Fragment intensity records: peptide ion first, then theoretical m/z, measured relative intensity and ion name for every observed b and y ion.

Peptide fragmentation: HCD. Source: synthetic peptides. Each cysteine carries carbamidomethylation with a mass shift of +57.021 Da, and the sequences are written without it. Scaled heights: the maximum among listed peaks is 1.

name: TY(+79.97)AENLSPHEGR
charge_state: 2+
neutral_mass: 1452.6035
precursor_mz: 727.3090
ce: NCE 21
175.119;0.02 [y1]|232.140;0.16 [y2]|345.085;0.23 [b2]|361.183;0.10 [y3]|416.122;0.14 [b3]
545.164;0.21 [b4]|555.270;0.15 [y10++]|595.295;0.93 [y5]|659.207;0.15 [b5]|682.327;1.00 [y6]
772.291;0.53 [b6]|795.411;0.20 [y7]|859.323;0.34 [b7]|909.454;0.25 [y8]|1038.496;0.10 [y9]
1093.435;0.10 [b9]|1109.533;0.21 [y10]|1222.478;0.16 [b10]
//

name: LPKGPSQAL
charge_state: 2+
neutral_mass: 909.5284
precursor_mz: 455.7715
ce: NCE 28
132.102;0.36 [y1]|203.139;0.42 [y2]|211.144;0.10 [b2]|331.198;0.02 [y3]|339.239;0.06 [b3]
354.706;0.14 [b7++]|390.224;0.21 [b8++]|396.261;0.03 [b4]|399.229;1.00 [y8++]|493.313;0.01 [b5]
515.282;0.03 [y5]|572.304;0.09 [y6]|580.345;0.07 [b6]|700.399;0.30 [y7]|708.404;0.45 [b7]
779.441;0.38 [b8]|797.452;0.75 [y8]
//

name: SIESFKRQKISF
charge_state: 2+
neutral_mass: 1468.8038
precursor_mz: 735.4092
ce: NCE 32
166.086;0.25 [y1]|201.123;0.92 [b2]|253.118;0.33 [y2]|330.166;0.25 [b3]|417.198;0.17 [b4]
552.812;1.00 [b9++]|570.830;0.17 [y9++]|609.354;0.92 [b10++]|635.351;0.46 [y10++]|652.870;0.71 [b11++]
778.457;0.38 [y6]|906.552;0.33 [y7]|1053.620;0.29 [y8]|1104.616;0.46 [b9]|1140.652;0.50 [y9]
1269.695;0.67 [y10]
//

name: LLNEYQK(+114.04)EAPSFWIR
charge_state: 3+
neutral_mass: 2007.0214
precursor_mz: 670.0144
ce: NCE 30
175.119;0.06 [y1]|227.175;0.17 [b2]|288.203;0.04 [y2]|341.218;0.05 [b3]|403.221;0.26 [y6++]
438.740;0.03 [y7++]|470.261;0.06 [b4]|474.282;0.08 [y3]|566.785;0.01 [b8++]|621.351;0.08 [y4]
624.330;0.06 [y9++]|633.324;0.03 [b5]|688.359;0.05 [y10++]|708.383;0.16 [y5]|761.383;0.06 [b6]
769.891;0.08 [y11++]|805.436;1.00 [y6]|834.412;0.06 [y12++]|876.473;0.29 [y7]|891.434;0.13 [y13++]
947.976;0.03 [y14++]|1005.515;0.22 [y8]|1203.600;0.02 [b9]|1247.653;0.06 [y9]|1375.712;0.01 [y10]
//

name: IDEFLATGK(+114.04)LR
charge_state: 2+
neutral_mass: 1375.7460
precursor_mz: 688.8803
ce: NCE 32
175.119;0.09 [y1]|229.118;0.29 [b2]|288.203;0.04 [y2]|358.161;0.33 [b3]|436.769;0.01 [y7++]
505.229;0.18 [b4]|530.341;0.05 [y3]|587.362;0.37 [y4]|618.313;0.02 [b5]|632.338;0.01 [y10++]
688.410;0.69 [y5]|759.447;1.00 [y6]|872.531;0.53 [y7]|1019.600;0.21 [y8]|1148.642;0.08 [y9]
1263.669;0.08 [y10]
//

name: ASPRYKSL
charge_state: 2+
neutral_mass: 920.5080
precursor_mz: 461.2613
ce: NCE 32
132.102;0.23 [y1]|159.076;0.30 [b2]|219.134;0.41 [y2]|347.229;0.02 [y3]|382.227;0.55 [y6++]
395.714;0.29 [b7++]|412.230;0.12 [b4]|425.743;0.26 [y7++]|575.294;0.05 [b5]|666.393;0.04 [y5]
703.389;0.65 [b6]|763.446;1.00 [y6]|790.421;0.07 [b7]|850.478;0.13 [y7]
//

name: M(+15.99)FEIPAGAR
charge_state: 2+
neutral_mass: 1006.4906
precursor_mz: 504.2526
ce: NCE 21
175.119;0.02 [y1]|236.137;0.02 [y5++]|295.111;0.30 [b2]|303.178;0.02 [y3]|374.215;0.02 [y4]
424.154;0.38 [b3]|471.267;1.00 [y5]|537.238;0.29 [b4]|584.352;0.29 [y6]|713.394;0.35 [y7]
860.462;0.06 [y8]
//

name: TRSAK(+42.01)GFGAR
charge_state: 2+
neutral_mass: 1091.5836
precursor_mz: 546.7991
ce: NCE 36
175.119;0.62 [y1]|246.156;0.02 [y2]|258.156;0.15 [b2]|293.669;0.03 [b5++]|303.178;0.14 [y3]
322.180;0.04 [b6++]|339.190;0.03 [y6++]|345.188;0.06 [b3]|395.714;0.03 [b7++]|416.225;0.06 [b4]
424.225;0.05 [b8++]|450.246;0.09 [y4]|496.275;0.17 [y9++]|507.267;0.56 [y5]|586.331;0.19 [b5]
643.352;0.26 [b6]|677.373;0.30 [y6]|748.410;0.29 [y7]|790.421;0.17 [b7]|835.442;1.00 [y8]
847.442;0.38 [b8]|918.479;0.19 [b9]
//

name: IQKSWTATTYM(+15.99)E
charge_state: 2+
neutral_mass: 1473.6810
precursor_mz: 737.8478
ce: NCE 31
148.060;0.05 [y1]|242.150;0.38 [b2]|295.096;1.00 [y2]|370.245;0.05 [b3]|457.277;0.09 [b4]
458.159;0.31 [y3]|509.272;0.03 [b9++]|559.207;0.09 [y4]|590.803;0.03 [b10++]|643.356;0.08 [b5]
660.255;0.10 [y5]|731.292;0.07 [y6]|744.404;0.08 [b6]|815.441;0.10 [b7]|832.339;0.04 [y7]
916.489;0.07 [b8]|1017.536;0.10 [b9]|1180.600;0.09 [b10]|1233.546;0.11 [y10]
//